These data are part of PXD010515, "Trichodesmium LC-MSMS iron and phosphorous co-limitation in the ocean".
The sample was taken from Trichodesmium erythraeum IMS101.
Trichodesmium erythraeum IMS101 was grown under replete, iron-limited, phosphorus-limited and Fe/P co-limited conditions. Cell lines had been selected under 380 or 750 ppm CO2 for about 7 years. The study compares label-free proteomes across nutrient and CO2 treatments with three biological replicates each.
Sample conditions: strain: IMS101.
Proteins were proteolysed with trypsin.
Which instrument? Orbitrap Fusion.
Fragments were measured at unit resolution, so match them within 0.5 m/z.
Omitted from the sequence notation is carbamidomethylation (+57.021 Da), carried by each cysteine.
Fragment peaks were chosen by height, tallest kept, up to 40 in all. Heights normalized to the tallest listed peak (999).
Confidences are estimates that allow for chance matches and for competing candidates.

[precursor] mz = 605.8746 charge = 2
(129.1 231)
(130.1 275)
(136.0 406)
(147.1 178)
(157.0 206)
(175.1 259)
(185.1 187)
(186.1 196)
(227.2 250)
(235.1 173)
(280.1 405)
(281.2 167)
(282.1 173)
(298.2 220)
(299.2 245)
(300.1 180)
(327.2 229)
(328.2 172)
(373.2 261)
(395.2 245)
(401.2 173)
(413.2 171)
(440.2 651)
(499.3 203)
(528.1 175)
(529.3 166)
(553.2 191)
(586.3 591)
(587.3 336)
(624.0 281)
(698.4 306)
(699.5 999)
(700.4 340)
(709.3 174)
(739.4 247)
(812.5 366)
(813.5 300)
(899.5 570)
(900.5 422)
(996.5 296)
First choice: VDPSILGGVIIK
How sure: 99%
Molecular formula: C56H99N13O16 | Theoretical neutral mass: 1209.7333 Da | Error: +1.1 ppm | Bond coverage: 8 of 11 | From protein: ATP synthase subunit delta (atpH, Q112Z5) | Taxon: Trichodesmium erythraeum
Explained peaks: y7 699.5 | y6 586.3 | y9 899.5 | y9 isotope 900.5 | y8 812.5 | y7 isotope 700.4 | y10 996.5 | y1-NH3 130.1 | y3 373.2 | b8 739.4 | y1-H2O 129.1 | y1 147.1